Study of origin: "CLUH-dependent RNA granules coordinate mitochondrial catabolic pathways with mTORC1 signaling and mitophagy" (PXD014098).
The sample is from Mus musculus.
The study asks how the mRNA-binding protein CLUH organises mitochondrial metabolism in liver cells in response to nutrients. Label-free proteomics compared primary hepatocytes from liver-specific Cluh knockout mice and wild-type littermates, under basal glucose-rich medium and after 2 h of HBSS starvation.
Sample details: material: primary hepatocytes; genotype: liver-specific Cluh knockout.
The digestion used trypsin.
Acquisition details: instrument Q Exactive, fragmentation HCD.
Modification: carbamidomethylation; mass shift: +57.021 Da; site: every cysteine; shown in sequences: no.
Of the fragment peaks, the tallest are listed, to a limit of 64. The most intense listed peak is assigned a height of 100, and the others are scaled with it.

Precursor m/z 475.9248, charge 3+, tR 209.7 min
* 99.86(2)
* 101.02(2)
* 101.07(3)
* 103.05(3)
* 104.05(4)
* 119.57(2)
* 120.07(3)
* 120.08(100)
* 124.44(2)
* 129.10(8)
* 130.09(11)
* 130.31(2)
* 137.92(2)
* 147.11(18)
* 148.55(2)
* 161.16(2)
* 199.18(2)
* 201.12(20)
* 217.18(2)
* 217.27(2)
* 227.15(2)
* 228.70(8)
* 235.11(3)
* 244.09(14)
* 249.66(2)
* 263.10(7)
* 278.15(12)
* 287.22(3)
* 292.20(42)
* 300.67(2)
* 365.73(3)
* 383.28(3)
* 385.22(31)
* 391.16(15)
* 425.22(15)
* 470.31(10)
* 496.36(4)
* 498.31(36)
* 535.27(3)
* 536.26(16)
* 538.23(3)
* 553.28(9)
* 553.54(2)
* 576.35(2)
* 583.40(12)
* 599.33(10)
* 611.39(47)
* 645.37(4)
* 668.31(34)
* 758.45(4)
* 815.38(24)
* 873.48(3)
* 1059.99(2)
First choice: DLRLLFDQFMK
Estimated probability: 0.99
Also possible: nothing close
Modified residues: none
Error: +2.8 ppm
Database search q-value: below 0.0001
Source protein: Acyl-coenzyme A thioesterase THEM4 (Them4, Q3UUI3)
Position in protein: 47-57
Measured neutral mass: 1424.753 Da
Residues whose order the peaks leave open: D1-L2
Peaks accounted for:
147.11,y1
278.15,y2
425.22,y3
553.28,y4
668.31,y5
815.38,y6
599.33,y9 2+
385.22,b3
498.31,b4
249.66,b4 2+
611.39,b5
758.45,b6
873.48,b7
129.10,y1-H2O
130.09,y1-NH3
535.27,y4-H2O
536.26,y4-NH3
201.12,a2
470.31,a4
583.40,a5
235.11,internal-FD-CO
244.09,internal-DQ
263.10,internal-FD
383.28,internal-LRL
391.16,internal-FDQ
496.36,internal-LRLL
538.23,internal-FDQF
101.07,immonium Q
104.05,immonium M
120.08,immonium F